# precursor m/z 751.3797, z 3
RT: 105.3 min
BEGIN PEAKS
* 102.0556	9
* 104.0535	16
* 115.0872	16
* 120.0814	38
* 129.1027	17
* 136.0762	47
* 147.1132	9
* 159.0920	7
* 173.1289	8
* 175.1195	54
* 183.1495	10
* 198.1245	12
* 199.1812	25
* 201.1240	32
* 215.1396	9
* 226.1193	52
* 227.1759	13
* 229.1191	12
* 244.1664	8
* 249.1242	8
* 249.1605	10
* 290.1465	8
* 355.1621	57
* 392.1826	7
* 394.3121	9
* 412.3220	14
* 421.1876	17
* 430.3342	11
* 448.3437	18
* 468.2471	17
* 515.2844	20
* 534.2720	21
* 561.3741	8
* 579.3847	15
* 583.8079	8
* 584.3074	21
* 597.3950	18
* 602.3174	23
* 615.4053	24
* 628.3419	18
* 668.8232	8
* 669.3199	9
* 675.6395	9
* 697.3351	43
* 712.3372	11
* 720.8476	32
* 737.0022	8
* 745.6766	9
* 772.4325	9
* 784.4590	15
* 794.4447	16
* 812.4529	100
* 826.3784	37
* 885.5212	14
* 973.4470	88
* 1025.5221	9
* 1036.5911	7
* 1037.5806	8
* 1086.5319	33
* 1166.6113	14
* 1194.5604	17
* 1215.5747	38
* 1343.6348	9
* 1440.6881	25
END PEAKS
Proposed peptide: KTEGVSPIPQEIFEYLMDR, probability 0.99
Modifications: none; Formula: C101H158N24O32S; Theoretical neutral mass: 2251.1195 Da; Backbone bonds with an ion: 13 of 18; Species: Homo sapiens; Observed mass: 2251.117 Da; Order not shown by the fragments: K1-V5, P7-I8
Annotated peaks: 102.0556 [immonium E]; 104.0535 [immonium M]; 120.0814 [immonium F]; 136.0762 [immonium Y]; 175.1195 [y1+]; 198.1245 [int PQ-CO]; 226.1193 [int PQ]; 290.1465 [y2+]; 355.1621 [int PQE]; 421.1876 [y3+]; 468.2471 [int IPQE]; 515.2844 [b5+]; 534.2720 [y4+]; 583.8079 [b11++]; 584.3074 [b6-H2O+]; 602.3174 [b6+]; 697.3351 [y5+]; 712.3372 [y11-NH3++]; 720.8476 [y11++]; 784.4590 [a8+]; 794.4447 [b8-H2O+]; 812.4529 [b8+]; 826.3784 [y6+]; 973.4470 [y7+]; 1086.5319 [y8+]; 1166.6113 [b11+]; 1215.5747 [y9+]; 1343.6348 [y10+]; 1440.6881 [y11+]

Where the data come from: The origin of the sample is Homo sapiens. The protease here was trypsin. Which fragmentation method? HCD.